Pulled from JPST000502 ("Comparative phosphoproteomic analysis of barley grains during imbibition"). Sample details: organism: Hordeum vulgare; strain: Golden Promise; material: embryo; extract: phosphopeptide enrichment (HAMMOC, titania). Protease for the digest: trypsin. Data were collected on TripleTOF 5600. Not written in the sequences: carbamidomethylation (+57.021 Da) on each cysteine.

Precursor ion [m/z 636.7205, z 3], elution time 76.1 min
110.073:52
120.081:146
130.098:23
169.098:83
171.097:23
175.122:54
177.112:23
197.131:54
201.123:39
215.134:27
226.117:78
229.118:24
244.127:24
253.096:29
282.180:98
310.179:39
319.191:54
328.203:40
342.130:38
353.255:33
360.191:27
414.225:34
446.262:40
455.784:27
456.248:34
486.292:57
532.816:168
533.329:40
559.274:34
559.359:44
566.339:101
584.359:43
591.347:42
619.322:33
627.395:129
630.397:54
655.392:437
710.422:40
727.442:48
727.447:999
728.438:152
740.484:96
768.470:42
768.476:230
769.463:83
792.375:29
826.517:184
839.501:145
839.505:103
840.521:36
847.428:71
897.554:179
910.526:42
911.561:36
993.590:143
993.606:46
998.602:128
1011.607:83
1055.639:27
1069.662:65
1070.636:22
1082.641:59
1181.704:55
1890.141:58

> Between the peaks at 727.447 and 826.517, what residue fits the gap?
The residue matching the gap of 99.070 is valine (V), residue mass 99.068.

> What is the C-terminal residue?
Arginine (R).

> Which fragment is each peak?
175.122: y1 +R, 559.359: y5, 630.397: y6 +A, 727.447: y7 +P, 826.517: y8 +V, 897.554: y9 +A, 998.602: y10 +T, 627.395: y13++ +LAA, 584.359: b6, 655.392: b7 +A, 328.203: b7++, 768.470: b8 +L, 839.505: b9 +A, 455.784: b10++ +A, 1011.607: b11 +T, 1082.641: b12 +A, 1181.704: b13 +V, 591.347: b13++, 710.422: y7-NH3, 566.339: b6-H2O, 319.191: b7-H2O++, 993.590: b11-H2O, 532.816: b12-H2O++, 740.484: a8, 169.098: PA internal, 197.131: VP internal, 201.123: VT internal, 282.180: PAI internal

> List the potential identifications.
{"RVAVASALAATAVPAIVTAR": "99%"}

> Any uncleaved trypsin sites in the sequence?
1, namely after R1.

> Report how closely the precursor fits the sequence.
With a calculated m/z of 636.7178, the error comes to +4.2 ppm.